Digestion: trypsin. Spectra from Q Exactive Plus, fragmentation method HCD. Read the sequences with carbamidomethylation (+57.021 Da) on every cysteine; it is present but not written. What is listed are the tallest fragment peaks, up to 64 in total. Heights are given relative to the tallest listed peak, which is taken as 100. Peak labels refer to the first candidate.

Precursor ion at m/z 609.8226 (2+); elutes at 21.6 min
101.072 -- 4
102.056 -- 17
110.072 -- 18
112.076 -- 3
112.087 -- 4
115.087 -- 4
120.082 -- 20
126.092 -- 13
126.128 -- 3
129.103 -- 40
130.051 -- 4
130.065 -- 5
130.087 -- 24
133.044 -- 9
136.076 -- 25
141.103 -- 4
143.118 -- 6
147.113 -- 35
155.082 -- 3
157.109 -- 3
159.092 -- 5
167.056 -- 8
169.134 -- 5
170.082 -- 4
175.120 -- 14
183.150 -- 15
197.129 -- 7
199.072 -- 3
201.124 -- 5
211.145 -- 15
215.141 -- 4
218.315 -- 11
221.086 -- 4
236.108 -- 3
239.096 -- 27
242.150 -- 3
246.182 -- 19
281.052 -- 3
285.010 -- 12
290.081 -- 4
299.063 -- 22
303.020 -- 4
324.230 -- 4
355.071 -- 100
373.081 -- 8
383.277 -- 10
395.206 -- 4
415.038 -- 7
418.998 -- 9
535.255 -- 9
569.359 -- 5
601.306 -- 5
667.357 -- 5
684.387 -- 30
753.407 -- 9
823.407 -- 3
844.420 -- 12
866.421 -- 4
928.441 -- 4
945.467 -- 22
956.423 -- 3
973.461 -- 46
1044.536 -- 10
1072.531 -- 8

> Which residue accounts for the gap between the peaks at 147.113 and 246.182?
The gap amounts to 99.069; the matching residue is valine (V) at residue mass 99.068.

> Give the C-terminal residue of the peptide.
K, that is, lysine.

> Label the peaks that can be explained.
y1 +K 147.113, y2 +V 246.182, y4 +CE 535.255, b3 +RII 383.277, b4 +W 569.359, b5 +D 684.387, b6 +C 844.420, b7 +E 973.461, b8 +V 1072.531, y1-18 129.103, y1-17 130.087, b5-17 667.357, a7 945.467, a8 1044.536, parent-17(2+) 601.306, immonium E 102.056, immonium R-17 112.087, immonium C(cam) 133.044, immonium W 159.092

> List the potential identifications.
RIIWDCEVK
Probability correct: 99%